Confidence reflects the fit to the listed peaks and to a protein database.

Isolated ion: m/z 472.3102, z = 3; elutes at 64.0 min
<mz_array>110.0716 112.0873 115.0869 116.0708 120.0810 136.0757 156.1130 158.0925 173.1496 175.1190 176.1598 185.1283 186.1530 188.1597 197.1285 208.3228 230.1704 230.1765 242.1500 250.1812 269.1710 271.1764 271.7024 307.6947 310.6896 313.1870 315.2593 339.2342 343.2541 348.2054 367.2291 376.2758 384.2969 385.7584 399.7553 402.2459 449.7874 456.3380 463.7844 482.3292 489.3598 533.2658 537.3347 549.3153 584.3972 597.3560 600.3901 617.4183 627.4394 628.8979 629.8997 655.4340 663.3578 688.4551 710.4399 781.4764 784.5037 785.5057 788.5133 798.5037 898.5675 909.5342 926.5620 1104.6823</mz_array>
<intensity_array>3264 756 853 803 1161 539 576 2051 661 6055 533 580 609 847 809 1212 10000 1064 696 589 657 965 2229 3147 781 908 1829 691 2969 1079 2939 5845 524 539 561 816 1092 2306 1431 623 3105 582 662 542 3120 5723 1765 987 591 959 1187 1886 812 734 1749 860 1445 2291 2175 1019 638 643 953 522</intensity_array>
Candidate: [TMT6plex]-IRDLAQLK[TMT6plex]
Assignment confidence: secure
Mass error: +1.0 ppm; Cleavages seen: 7 of 7; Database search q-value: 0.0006; From protein: Signal transducer and activator of transcription 6 (STAT6, P42226); Position in protein: 606-613; Species: Homo sapiens; Precursor neutral mass: 1413.909 Da; Residues the ladder does not order: none
Peaks accounted for:
376.2758: y1
489.3598: y2
617.4183: y3
688.4551: y4
343.2541: b1
250.1812: b2^2
307.6947: b3^2
798.5037: b5
399.7553: b5^2
926.5620: b6
463.7844: b6^2
600.3901: y3-17
482.3292: b2-17
597.3560: b3-17
710.4399: b4-17
781.4764: b5-17
909.5342: b6-17
315.2593: a1
898.5675: a6
313.1870: int(LAQ)
112.0873: imm. R-17
230.1704: tag ion

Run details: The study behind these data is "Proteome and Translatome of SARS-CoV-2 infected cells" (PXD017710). The specimen is from Homo sapiens. Digestion was done with trypsin. Fragmentation: HCD; instrument: Q Exactive HF.